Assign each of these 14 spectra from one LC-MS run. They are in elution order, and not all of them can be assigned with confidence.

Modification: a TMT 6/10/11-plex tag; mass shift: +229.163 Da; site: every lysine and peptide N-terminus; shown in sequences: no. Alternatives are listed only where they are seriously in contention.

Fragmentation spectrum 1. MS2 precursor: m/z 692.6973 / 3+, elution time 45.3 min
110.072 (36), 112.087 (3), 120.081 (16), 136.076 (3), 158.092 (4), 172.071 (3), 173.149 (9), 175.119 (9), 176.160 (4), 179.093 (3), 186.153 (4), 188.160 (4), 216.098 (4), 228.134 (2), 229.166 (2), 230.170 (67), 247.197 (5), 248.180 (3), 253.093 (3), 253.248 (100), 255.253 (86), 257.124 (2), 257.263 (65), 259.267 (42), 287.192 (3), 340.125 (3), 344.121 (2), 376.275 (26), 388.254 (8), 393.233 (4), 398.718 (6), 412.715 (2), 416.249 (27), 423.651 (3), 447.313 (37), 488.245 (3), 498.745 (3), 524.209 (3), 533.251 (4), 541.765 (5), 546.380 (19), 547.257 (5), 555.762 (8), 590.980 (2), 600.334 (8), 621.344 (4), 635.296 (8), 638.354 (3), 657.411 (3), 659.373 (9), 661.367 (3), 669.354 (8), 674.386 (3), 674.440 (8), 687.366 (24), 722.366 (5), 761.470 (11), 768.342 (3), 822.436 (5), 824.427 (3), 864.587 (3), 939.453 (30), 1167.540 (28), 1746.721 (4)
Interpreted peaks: {"immonium H": 110.072, "immonium F": 120.081, "tag ion": 230.170, "SHD internal": 340.125, "DGNG internal": 344.121, "y(1)+": 376.275, "a(1)+": 388.254, "b(5)++": 412.715, "b(1)+": 416.249, "y(2)+": 447.313, "b(7)++": 498.745, "PSSHD internal": 524.209, "y(3)+": 546.380, "b(8)++": 555.762, "b(3)+": 600.334, "y(4)-NH3+": 657.411, "a(4)+": 659.373, "b(4)-H2O+": 669.354, "y(4)+": 674.440, "b(4)+": 687.366, "y(5)+": 761.470, "b(5)+": 824.427, "b(6)+": 939.453, "b(9)+": 1167.540}
Assignment: WPSSHDGNGFSQVAK via the M+1 peak
Estimated confidence: 0.99
Protein: Alpha-galactosidase (KIW84_071543, A0A9D4ZT98); Observed mass: 2075.070 Da (M+1 peak)

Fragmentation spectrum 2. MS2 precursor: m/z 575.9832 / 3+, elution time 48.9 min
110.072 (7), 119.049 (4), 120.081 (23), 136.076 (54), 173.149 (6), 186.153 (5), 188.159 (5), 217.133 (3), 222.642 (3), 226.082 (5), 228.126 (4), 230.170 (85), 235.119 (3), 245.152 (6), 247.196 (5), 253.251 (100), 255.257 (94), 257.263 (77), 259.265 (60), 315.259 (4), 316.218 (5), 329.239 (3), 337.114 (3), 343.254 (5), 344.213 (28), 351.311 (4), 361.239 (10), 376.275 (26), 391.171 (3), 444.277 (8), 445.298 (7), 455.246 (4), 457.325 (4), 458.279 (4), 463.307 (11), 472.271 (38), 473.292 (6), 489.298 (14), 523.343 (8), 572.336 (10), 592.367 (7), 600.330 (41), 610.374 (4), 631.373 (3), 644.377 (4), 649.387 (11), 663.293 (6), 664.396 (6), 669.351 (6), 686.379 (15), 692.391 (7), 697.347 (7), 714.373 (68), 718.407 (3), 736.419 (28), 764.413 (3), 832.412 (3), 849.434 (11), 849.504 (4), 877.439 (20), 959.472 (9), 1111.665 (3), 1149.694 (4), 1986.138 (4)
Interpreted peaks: none made
Assignment: unidentified
Observed mass: 1724.928 Da

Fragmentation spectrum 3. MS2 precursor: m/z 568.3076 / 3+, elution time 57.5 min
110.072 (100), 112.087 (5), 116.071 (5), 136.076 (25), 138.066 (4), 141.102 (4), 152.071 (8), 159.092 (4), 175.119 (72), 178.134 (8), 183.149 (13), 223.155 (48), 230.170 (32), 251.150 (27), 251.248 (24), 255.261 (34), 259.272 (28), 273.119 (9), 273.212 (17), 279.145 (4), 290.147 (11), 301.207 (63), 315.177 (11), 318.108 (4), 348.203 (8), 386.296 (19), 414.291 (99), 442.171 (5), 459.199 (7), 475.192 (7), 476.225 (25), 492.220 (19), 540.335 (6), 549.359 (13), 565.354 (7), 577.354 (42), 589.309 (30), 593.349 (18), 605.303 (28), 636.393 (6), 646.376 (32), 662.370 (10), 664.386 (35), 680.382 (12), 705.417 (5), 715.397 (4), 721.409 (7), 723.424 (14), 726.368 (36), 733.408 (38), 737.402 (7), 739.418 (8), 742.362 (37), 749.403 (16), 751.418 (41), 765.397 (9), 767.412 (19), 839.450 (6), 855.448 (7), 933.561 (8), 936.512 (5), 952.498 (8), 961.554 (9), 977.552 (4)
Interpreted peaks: {"immonium H": 110.072, "immonium R-NH3": 112.087, "immonium Y": 136.076, "immonium W": 159.092, "y(1)+": 175.119, "IH-CO internal": 223.155, "tag ion": 230.170, "IH internal": 251.150, "y(2)-NH3+": 273.119, "a(1)+": 273.212, "y(2)+": 290.147, "b(1)+": 301.207, "W(+15.99)D internal": 318.108, "PIH internal": 348.203, "a(2)+": 386.296, "b(2)+": 414.291, "y(3)-NH3+": 475.192, "y(3)+": 492.220, "a(3)+": 549.359, "b(3)+": 577.354, "y(4)+": 605.303, "a(4)+": 636.393, "b(4)-H2O+": 646.376, "b(4)+": 664.386, "a(5)+": 723.424, "b(5)-H2O+": 733.408, "y(5)+": 742.362, "b(5)+": 751.418, "y(6)+": 855.448, "a(7)+": 933.561, "y(7)+": 952.498, "b(7)+": 961.554}
Assignment: ALYSSPIHIW(+15.99)DR
Estimated confidence: 0.40
Alternatives: ALYSSPIH(+15.99)IWDR 0.30; ALYSSP(+15.99)IHIWDR 0.05
Observed mass: 1701.901 Da

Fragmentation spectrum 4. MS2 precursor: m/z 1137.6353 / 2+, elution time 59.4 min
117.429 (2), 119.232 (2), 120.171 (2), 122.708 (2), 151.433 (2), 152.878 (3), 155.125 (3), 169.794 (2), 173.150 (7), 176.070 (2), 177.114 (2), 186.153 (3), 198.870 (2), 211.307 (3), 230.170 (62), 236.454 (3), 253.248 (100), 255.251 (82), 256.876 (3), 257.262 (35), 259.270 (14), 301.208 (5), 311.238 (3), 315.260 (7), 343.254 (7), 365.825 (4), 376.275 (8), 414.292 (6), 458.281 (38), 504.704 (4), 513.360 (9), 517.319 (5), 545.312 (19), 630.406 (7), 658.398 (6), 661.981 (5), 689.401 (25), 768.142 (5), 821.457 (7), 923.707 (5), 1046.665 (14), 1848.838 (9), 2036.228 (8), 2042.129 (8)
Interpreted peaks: {"tag ion": 230.170, "a(1)+": 315.260, "b(1)+": 343.254, "y(1)+": 376.275, "b(2)+": 458.281, "a(3)+": 517.319, "b(3)+": 545.312, "a(4)+": 630.406, "b(4)+": 658.398, "y(4)+": 689.401, "b(5)+": 821.457, "y(5)+": 1046.665}
Assignment: LDSIYGSFDKPSEK via the M+1 peak
Estimated confidence: 0.99
Protein: 60S ribosomal protein L4 (KIW84_061902, A0A9D4W4E5); Observed mass: 2273.256 Da (M+1 peak)

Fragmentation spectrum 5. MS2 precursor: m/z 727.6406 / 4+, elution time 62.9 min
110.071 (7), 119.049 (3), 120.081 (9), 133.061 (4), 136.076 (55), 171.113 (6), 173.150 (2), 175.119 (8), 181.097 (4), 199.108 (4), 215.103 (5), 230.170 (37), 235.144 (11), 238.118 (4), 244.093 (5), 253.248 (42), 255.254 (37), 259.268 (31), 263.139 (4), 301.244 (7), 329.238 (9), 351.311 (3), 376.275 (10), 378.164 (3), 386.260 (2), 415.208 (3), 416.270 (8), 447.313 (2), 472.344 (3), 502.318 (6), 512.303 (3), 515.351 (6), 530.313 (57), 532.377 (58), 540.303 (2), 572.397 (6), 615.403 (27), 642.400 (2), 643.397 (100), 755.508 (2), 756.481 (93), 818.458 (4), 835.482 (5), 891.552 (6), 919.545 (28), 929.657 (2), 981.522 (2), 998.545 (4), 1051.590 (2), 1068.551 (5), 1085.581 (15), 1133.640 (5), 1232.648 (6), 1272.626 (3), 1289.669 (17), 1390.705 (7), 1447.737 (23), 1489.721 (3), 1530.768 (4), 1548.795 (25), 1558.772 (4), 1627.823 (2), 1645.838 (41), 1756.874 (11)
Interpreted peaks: {"immonium F": 120.081, "immonium Y": 136.076, "PT-CO internal": 171.113, "y(1)+": 175.119, "PT-H2O internal": 181.097, "PT internal": 199.108, "VD internal": 215.103, "tag ion": 230.170, "YV-CO internal": 235.144, "DQ internal": 244.093, "YV internal": 263.139, "a(1)+": 301.244, "b(1)+": 329.238, "YVD internal": 378.164, "b(2)+": 416.270, "a(3)+": 502.318, "b(3)-H2O+": 512.303, "y(2)-NH3+": 515.351, "b(3)+": 530.313, "y(2)+": 532.377, "a(4)+": 615.403, "b(4)+": 643.397, "b(5)+": 756.481, "y(5)-NH3+": 818.458, "y(5)+": 835.482, "a(6)+": 891.552, "b(6)+": 919.545, "y(6)-NH3+": 981.522, "y(6)+": 998.545, "y(7)-NH3+": 1068.551, "y(7)+": 1085.581, "b(8)+": 1133.640, "y(8)+": 1232.648, "y(9)+": 1289.669, "y(10)+": 1390.705, "y(11)+": 1447.737, "y(12)-H2O+": 1530.768, "y(12)+": 1548.795, "y(13)-H2O+": 1627.823, "y(13)+": 1645.838, "y(14)-NH3+": 1756.874}
Assignment: VSNLLYVDQPTGTGFSYSTDKR via the M+1 peak
Estimated confidence: 0.99
Protein: Carboxypeptidase (KIW84_064906, A0A9D4WDI8); Observed mass: 2906.533 Da (M+1 peak)

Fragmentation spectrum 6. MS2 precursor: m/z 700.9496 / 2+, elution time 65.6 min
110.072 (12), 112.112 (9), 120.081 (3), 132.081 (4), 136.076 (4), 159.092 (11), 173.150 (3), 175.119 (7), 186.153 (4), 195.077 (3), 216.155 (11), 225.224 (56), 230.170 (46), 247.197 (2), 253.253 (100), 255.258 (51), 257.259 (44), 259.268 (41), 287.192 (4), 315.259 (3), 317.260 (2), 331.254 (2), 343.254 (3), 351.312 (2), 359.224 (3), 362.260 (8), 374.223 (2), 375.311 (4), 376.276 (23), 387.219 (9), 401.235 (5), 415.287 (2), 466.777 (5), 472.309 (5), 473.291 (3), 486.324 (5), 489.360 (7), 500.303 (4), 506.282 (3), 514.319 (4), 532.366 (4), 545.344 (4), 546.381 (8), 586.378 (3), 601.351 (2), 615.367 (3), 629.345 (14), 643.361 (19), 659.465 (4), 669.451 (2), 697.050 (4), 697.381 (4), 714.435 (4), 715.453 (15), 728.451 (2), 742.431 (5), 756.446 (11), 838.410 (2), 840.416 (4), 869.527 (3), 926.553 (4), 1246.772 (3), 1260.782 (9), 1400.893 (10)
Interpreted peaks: {"tag ion": 230.170, "b(1)+": 287.192, "y(1)+": 376.276, "b(2)+": 401.235, "a(3)+": 472.309, "y(2)+": 489.360, "b(3)+": 500.303, "y(3)+": 546.381, "a(4)+": 601.351, "b(4)+": 629.345, "y(4)+": 659.465, "a(5)+": 714.435, "b(5)+": 742.431, "precursor+": 1400.893}
Assignment: GNVELLGLK
Estimated confidence: 0.40
Observed mass: 1399.885 Da

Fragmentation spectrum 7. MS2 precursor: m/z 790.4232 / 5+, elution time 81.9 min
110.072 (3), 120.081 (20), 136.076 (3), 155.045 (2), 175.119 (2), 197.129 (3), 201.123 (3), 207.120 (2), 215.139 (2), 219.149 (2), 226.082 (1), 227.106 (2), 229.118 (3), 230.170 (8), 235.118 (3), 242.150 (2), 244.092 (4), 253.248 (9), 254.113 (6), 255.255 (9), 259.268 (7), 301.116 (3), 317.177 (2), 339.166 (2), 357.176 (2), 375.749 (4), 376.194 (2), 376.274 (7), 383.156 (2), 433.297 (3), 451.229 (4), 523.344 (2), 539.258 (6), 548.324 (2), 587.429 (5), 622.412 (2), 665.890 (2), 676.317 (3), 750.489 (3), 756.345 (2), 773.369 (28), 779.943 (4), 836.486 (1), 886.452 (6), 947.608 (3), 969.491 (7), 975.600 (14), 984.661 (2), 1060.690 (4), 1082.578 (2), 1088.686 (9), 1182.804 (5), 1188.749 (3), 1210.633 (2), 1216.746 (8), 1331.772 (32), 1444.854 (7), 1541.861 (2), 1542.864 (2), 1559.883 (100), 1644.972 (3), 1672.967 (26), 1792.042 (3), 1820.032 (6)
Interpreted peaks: {"immonium H": 110.072, "immonium F": 120.081, "immonium Y": 136.076, "y(1)+": 175.119, "tag ion": 230.170, "y(3)+": 376.194, "y(4)+": 539.258, "y(5)+": 676.317, "y(6)-NH3+": 756.345, "y(6)+": 773.369, "y(7)+": 886.452}
Assignment: NPQLQDLDIFVNYVEIKEGSLWLPHYNSR via the M+2 peak
Estimated confidence: 0.20
Alternatives: NPQLQDLDIFVN(+0.98)YVEIKEGSLWLPHYNSR via the M+1 peak 0.15; N(+0.98)PQLQDLDIFVNYVEIKEGSLWLPHYNSR via the M+1 peak 0.15
Observed mass: 3947.080 Da (M+2 peak)

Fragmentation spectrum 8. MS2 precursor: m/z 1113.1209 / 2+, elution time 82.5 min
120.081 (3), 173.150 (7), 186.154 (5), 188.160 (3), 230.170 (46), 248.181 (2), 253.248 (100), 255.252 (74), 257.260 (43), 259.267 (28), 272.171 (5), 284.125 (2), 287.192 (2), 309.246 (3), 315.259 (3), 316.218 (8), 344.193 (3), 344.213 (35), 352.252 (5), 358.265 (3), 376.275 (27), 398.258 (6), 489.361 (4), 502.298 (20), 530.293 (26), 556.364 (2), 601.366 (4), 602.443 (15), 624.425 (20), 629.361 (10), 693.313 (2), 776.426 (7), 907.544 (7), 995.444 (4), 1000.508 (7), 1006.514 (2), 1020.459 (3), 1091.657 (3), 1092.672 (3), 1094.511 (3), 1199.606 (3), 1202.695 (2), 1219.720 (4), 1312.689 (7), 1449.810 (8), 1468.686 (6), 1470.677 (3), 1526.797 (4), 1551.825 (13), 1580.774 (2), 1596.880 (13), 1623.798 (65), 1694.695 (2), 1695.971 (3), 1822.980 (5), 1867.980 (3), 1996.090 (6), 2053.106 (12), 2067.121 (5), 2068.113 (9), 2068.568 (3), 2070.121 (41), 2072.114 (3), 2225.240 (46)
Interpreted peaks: {"immonium F": 120.081, "tag ion": 230.170, "a(1)+": 316.218, "b(1)+": 344.213, "y(1)-H2O+": 358.265, "y(1)+": 376.275, "y(2)+": 489.361, "a(2)+": 502.298, "b(2)+": 530.293, "a(3)+": 601.366, "y(3)+": 602.443, "b(3)+": 629.361, "b(4)+": 776.426, "y(6)+": 907.544, "b(6)+": 1006.514, "y(8)+": 1091.657, "y(9)-NH3+": 1202.695, "y(9)+": 1219.720, "y(11)+": 1449.810, "y(12)+": 1596.880, "b(12)+": 1623.798, "precursor+": 2225.240}
Assignment: NWVFTEQALPADLIK, carrying a sodium ion in place of a proton (+21.982 Da) at an undetermined site
Estimated confidence: 0.90
Observed mass: 2224.227 Da

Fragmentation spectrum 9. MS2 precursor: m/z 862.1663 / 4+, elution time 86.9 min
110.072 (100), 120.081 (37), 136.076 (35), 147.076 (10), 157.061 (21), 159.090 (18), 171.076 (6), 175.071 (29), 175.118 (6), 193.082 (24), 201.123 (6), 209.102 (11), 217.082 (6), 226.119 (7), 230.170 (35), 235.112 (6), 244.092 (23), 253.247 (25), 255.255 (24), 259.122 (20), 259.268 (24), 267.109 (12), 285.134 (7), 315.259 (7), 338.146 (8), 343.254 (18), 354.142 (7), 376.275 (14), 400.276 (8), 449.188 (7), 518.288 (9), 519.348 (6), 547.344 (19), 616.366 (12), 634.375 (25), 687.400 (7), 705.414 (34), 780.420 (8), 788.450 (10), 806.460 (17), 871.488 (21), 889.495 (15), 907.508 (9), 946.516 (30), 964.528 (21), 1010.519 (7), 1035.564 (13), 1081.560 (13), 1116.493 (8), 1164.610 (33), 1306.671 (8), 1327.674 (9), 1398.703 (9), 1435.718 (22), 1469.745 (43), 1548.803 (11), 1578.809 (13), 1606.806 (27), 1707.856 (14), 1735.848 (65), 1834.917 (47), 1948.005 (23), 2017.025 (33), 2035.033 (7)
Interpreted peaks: {"immonium H": 110.072, "immonium F": 120.081, "immonium Y": 136.076, "immonium W": 159.090, "y(2)-H2O+": 175.071, "y(2)+": 193.082, "LS internal": 201.123, "AH internal": 209.102, "SE internal": 217.082, "tag ion": 230.170, "HE internal": 267.109, "FH internal": 285.134, "a(1)+": 315.259, "AHE internal": 338.146, "b(1)+": 343.254, "HSE internal": 354.142, "b(2)+": 400.276, "a(3)+": 519.348, "b(3)+": 547.344, "b(4)-H2O+": 616.366, "b(4)+": 634.375, "b(5)-H2O+": 687.400, "b(5)+": 705.414, "b(6)-H2O+": 788.450, "b(6)+": 806.460, "b(7)-H2O+": 889.495, "b(7)+": 907.508, "b(8)-H2O+": 946.516, "b(8)+": 964.528, "b(9)+": 1035.564, "b(10)+": 1164.610, "b(11)+": 1327.674, "b(12)+": 1398.703, "b(13)+": 1469.745, "a(14)+": 1578.809, "b(14)+": 1606.806, "a(15)+": 1707.856, "b(15)+": 1735.848, "b(16)+": 1834.917, "b(17)+": 1948.005, "b(18)-H2O+": 2017.025, "b(18)+": 2035.033}
Assignment: IGFSATTGAEYAAHEVLSWSFHSELSGTSSS
Estimated confidence: 0.99
Mass error: +1.4 ppm; Observed mass: 3444.636 Da; Specificity: one end was not made by the enzyme

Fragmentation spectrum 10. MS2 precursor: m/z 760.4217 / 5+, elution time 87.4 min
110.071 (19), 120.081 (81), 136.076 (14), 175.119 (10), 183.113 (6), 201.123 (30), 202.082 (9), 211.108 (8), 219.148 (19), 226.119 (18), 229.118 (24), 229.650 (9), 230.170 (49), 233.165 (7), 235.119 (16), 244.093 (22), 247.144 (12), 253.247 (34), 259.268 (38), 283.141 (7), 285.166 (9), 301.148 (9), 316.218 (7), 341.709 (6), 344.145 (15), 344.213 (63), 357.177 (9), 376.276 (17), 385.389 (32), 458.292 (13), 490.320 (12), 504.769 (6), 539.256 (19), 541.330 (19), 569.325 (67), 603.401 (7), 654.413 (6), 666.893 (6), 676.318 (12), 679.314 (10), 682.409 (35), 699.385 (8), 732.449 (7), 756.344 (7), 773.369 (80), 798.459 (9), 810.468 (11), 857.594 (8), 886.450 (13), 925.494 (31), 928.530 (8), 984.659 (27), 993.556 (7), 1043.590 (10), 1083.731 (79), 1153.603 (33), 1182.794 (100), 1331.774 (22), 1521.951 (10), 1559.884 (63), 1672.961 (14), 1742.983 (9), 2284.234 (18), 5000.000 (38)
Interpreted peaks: {"immonium H": 110.071, "immonium F": 120.081, "immonium Y": 136.076, "y(1)+": 175.119, "tag ion": 230.170, "VNS-H2O internal": 283.141, "VNS internal": 301.148, "a(1)+": 316.218, "DLD internal": 344.145, "b(1)+": 344.213, "LQD internal": 357.177, "y(4)+": 539.256, "a(3)+": 541.330, "b(3)+": 569.325, "a(4)+": 654.413, "y(5)+": 676.318, "b(4)+": 682.409, "y(6)-NH3+": 756.344, "y(6)+": 773.369, "b(5)+": 810.468, "y(7)+": 886.450, "b(6)+": 925.494, "y(14)++": 928.530, "b(8)+": 1153.603, "y(13)+": 1742.983}
Assignment: NPQLQDLDIFVNSVEIKEGSLLLPHYNSR via the M+1 peak
Estimated confidence: 0.45
Alternatives: NPQLQDLDIFVNSVEIKEGSILLPHYNSR via the M+1 peak 0.45
Observed mass: 3797.072 Da (M+1 peak)

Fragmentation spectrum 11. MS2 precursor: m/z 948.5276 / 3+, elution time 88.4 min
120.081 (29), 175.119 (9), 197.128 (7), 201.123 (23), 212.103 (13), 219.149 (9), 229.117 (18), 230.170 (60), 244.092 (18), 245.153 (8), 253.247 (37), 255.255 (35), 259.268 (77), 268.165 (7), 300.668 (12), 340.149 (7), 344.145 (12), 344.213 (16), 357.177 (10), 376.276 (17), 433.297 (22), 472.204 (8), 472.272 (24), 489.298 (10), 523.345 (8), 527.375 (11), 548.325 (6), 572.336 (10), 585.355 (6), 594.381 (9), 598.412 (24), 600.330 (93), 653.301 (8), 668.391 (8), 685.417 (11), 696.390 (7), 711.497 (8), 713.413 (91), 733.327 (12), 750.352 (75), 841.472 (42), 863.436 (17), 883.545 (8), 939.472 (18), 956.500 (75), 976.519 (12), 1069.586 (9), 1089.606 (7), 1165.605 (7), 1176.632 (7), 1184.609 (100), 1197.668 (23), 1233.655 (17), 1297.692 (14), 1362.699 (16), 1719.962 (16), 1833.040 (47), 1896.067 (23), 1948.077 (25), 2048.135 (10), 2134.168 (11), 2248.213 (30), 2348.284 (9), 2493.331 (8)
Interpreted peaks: {"immonium F": 120.081, "tag ion": 230.170, "y(1)+": 376.276, "y(2)+": 523.345, "b(3)+": 527.375, "y(3)+": 594.381, "b(4)+": 598.412, "b(5)+": 711.497, "b(7)+": 883.545, "b(10)+": 1197.668}
Assignment: LALALGDENAVPMPVAAAANEAFK via the M+2 peak
Estimated confidence: 0.80
Observed mass: 2842.561 Da (M+2 peak)

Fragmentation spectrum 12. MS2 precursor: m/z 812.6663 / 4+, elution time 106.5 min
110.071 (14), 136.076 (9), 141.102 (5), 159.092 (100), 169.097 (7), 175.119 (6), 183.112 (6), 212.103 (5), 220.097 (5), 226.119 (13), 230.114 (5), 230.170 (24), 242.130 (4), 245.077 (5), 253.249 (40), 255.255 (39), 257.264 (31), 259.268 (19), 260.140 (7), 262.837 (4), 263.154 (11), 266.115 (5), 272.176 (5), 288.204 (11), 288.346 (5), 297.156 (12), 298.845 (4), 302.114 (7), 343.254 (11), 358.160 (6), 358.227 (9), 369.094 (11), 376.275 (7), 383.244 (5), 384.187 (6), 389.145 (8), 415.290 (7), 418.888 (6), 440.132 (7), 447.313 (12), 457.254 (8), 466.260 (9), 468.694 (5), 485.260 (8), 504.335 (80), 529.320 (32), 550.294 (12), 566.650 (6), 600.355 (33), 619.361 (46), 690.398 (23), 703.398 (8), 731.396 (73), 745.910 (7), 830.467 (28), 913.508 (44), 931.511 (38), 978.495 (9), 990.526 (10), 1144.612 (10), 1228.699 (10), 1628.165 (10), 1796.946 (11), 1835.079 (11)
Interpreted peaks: {"PA-CO internal": 141.102, "immonium W": 159.092, "PA internal": 169.097, "NP internal": 212.103, "PAG internal": 226.119, "ASA internal": 230.114, "tag ion": 230.170, "DE internal": 245.077, "PAGA internal": 297.156, "WD internal": 302.114, "b(1)+": 343.254, "DEL internal": 358.160, "PAGAS internal": 384.187, "SWD internal": 389.145, "GK internal": 415.290, "y(2)+": 447.313, "y(3)+": 504.335, "b(3)+": 529.320, "b(4)+": 600.355, "y(4)+": 619.361, "y(5)+": 690.398, "a(5)+": 703.398, "b(5)+": 731.396, "b(6)+": 830.467, "b(7)-H2O+": 913.508, "b(7)+": 931.511, "y(11)+": 1144.612}
Assignment: LADAMVTWIESWDELNPAGASAAN(+0.98)GKA
Estimated confidence: 0.90
Mass error: +2.7 ppm; Protein: UDP-arabinopyranose mutase (KIW84_036192, A0A9D4Y4X1); Observed mass: 3246.636 Da

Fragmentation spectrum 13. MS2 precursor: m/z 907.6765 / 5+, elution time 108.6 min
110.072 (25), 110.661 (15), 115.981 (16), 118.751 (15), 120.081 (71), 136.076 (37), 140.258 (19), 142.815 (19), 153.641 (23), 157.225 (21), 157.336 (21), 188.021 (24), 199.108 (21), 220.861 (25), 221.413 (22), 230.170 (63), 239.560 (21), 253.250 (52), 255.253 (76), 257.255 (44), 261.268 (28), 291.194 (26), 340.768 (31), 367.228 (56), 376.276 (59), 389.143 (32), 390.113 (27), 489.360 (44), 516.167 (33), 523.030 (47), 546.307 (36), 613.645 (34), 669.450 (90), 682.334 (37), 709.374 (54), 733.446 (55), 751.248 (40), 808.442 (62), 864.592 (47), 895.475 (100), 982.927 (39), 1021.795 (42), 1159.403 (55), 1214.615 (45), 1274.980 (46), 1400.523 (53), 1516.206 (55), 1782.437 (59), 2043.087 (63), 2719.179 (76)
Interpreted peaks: {"immonium F": 120.081, "immonium Y": 136.076, "tag ion": 230.170, "y(4)++": 367.228, "y(1)+": 376.276, "y(2)+": 489.360, "b(4)+": 546.307, "y(4)-CH4SO+": 669.450, "b(5)+": 709.374, "y(4)+": 733.446, "b(6)+": 808.442, "b(7)+": 895.475}
Assignment: AGTSYVSPDLVNVQSFFESVIVPELQSQDVNGYPM(+15.99)LK via the M+2 peak
Estimated confidence: 0.40
Alternatives: AGTSYVSPDLVNVQSFFESVIVPELQSQDVNGYP(+15.99)MLK via the M+2 peak 0.10; AGTSYVSPDLVNVQSFFESVIVPELQSQDVN(+0.98)GYPM(+15.99)LK via the M+1 peak 0.05
Observed mass: 4533.346 Da (M+2 peak)

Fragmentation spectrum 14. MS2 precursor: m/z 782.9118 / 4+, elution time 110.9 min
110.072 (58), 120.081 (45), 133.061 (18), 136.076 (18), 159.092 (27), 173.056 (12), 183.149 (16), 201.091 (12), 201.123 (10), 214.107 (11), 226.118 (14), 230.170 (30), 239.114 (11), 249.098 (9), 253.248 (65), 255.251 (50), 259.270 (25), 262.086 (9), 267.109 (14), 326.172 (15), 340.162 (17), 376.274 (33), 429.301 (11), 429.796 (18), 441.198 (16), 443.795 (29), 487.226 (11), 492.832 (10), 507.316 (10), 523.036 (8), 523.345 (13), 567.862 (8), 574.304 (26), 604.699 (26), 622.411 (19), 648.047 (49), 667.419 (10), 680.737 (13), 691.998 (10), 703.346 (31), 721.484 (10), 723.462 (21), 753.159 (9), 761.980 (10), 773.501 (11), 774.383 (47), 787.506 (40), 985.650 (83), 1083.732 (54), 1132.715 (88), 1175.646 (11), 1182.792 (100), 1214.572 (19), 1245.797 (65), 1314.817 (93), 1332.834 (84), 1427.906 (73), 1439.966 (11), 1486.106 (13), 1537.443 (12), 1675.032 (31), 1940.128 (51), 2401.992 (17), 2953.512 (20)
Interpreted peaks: {"immonium H": 110.072, "immonium F": 120.081, "y(1)+": 133.061, "immonium W": 159.092, "y(2)-NH3+": 173.056, "LS internal": 201.123, "tag ion": 230.170, "EH-CO internal": 239.114, "EH-H2O internal": 249.098, "NM(+15.99) internal": 262.086, "EH internal": 267.109, "b(4)++": 443.795, "b(9)++": 723.462, "b(3)+": 787.506, "b(5)+": 985.650, "b(6)+": 1132.715, "b(7)+": 1245.797, "b(8)-H2O+": 1314.817, "b(8)+": 1332.834, "b(9)-H2O+": 1427.906, "b(13)+": 1940.128}
Assignment: KAEVVFLSIVEHEVEFWNM(+15.99)SSGN via the M+3 peak
Estimated confidence: 0.65
Alternatives: KAEVVFLSIVEHEVEFW(+15.99)NMSSGN via the M+3 peak 0.15; KAEVVFLSIVEH(+15.99)EVEFWNMSSGN via the M+3 peak 0.05
Protein: aminopyrimidine aminohydrolase (KIW84_040874, A0A9D4X6M2); Observed mass: 3127.618 Da (M+3 peak)

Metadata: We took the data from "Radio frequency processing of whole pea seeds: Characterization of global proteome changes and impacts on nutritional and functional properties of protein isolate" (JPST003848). The sample was prepared from Lathyrus oleraceus subsp. oleraceus. Conditions of this sample: material: seed protein isolate. Proteins were proteolysed with trypsin. The peptides were measured on Q Exactive.